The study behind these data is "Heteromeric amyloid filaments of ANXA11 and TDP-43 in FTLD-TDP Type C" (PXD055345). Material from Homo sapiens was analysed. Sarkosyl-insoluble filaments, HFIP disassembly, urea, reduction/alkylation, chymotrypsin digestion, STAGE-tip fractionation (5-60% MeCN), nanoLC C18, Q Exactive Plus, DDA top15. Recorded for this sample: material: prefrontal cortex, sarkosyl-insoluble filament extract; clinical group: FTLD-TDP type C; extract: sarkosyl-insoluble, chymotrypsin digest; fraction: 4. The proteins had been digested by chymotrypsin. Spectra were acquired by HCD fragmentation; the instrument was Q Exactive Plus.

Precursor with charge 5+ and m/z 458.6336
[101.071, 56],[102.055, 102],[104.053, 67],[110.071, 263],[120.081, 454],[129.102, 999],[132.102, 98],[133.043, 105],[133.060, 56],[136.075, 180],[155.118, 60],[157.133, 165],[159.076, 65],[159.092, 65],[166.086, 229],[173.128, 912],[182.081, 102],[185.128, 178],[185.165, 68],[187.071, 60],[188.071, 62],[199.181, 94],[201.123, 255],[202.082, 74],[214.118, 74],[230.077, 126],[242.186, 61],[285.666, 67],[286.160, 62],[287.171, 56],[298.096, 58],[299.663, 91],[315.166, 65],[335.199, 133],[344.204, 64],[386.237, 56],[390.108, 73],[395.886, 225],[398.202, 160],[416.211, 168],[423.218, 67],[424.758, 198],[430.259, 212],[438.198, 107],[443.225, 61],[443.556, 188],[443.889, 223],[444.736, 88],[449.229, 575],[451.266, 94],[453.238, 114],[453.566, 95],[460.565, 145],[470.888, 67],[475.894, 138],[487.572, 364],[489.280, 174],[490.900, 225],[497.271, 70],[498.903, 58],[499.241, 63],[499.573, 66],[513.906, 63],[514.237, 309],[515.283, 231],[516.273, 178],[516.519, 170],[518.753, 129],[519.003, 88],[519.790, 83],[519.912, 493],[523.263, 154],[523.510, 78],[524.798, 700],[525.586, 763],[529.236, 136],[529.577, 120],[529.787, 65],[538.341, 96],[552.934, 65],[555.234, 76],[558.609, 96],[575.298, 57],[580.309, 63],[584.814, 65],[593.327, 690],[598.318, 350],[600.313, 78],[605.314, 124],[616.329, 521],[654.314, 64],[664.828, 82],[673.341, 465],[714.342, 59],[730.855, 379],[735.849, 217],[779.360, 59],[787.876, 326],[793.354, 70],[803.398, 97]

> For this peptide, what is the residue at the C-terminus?
The residue is phenylalanine (F).

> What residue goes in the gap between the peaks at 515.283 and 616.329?
Observed 101.046, residue mass 101.048, matched to threonine (T).

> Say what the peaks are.
166.086	y1 +F
424.758	y7²⁺
489.280	y8²⁺ +E
524.798	y9²⁺ +A
593.327	y10²⁺ +H
395.886	y10³⁺
673.341	y11²⁺ +C(+57.02)
449.229	y11³⁺
730.855	y12²⁺ +D
487.572	y12³⁺
787.876	y13²⁺ +N
525.586	y13³⁺
558.609	y14³⁺ +V
654.314	y17³⁺ +GET
201.123	b2 +SL
386.237	b4 +KG
515.283	b5 +E
616.329	b6 +T
438.198	b12³⁺
605.314	y5-NH3
584.814	y10-NH3²⁺
664.828	y11-NH3²⁺
779.360	y13-NH3²⁺
497.271	b5-H2O
598.318	b6-H2O
299.663	b6-H2O²⁺
173.128	a2
159.076	int. GE-CO
187.071	int. GE
202.082	int. ND-CO
214.118	int. VN
230.077	int. ND
242.186	int. LK
298.096	int. C(+57.02)H
315.166	int. KGE
390.108	int. NDC(+57.02)
416.211	int. KGET
102.055	E immonium
110.071	H immonium
120.081	F immonium
133.043	C(cam) immonium

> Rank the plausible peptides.
SLKGETVNDC(+57.02)HAEIISRRGF
How sure: 99%
Alternatives: none

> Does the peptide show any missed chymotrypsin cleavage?
The sequence shows 1: after L2.